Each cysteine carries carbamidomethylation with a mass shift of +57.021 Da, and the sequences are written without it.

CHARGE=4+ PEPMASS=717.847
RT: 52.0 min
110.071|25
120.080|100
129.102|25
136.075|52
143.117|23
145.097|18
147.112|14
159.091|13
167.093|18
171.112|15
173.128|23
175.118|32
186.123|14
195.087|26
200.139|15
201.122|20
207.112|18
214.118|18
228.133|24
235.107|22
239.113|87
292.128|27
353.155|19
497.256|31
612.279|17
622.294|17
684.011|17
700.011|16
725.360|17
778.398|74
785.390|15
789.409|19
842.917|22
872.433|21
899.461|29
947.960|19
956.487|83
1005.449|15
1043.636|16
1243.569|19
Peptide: TADKDSATSQFFLNVADNAFLDHGQR - probable
Chemical formula: C124H186N36O43
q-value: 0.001
Observed mass: 2867.359 Da
Peak identities: 175.118 [y1]; 497.256 [y4]; 612.279 [y5]; 725.360 [y6]; 872.433 [y7]; 1243.569 [y11]; 622.294 [y11^2]; 785.390 [y14^2]; 1005.449 [b10]; 145.097 [a2]; 110.071 [immonium H]; 120.080 [immonium F]

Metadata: Protease: trypsin. Measured on Q Exactive HF-X.